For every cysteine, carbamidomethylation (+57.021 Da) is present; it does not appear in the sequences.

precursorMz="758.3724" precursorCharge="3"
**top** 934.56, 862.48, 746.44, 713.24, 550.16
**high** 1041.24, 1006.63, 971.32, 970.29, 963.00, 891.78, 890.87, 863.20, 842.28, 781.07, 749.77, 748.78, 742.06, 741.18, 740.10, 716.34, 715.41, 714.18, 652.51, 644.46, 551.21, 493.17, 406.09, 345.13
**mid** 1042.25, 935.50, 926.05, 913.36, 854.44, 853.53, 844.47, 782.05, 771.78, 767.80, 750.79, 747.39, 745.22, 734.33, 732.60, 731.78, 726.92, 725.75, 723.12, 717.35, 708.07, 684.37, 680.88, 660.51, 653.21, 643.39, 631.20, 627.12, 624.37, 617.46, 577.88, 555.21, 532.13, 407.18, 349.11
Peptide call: YKEAGQDTIILAGAEYGSGSSR
Estimated confidence: high, 99%
Not ruled out: none in contention
Monoisotopic mass: 2272.0972 Da; Error: -0.8 ppm; Measured neutral mass: 2272.095 Da
Fragment assignments: 349.11 y3, 406.09 y4, 493.17 y5, 550.16 y6, 713.24 y7, 842.28 y8, 913.36 y9, 970.29 y10, 577.88 y12(2+), 652.51 b12(2+), 680.88 b13(2+), 716.34 b14(2+), 781.07 b15(2+), 862.48 b16(2+), 890.87 b17(2+), 934.56 b18(2+), 963.00 b19(2+), 1006.63 b20(2+), 643.39 b12-H2O(2+), 771.78 b15-H2O(2+), 853.53 b16-H2O(2+), 532.13 b5-NH3 or y6-H2O, 407.18 y4 iso1, 551.21 y6 iso1, 714.18 y7 iso1, 971.32 y10 iso1

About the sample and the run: Untargeted LC-MS runs of samples labelled Opuntia (prickly pear cactus), in two groups coded E and EndoR that were acquired on different occasions. Enzyme: trypsin. Fragmentation mode: CID. The fragment scans are low resolution (about ±0.5 m/z).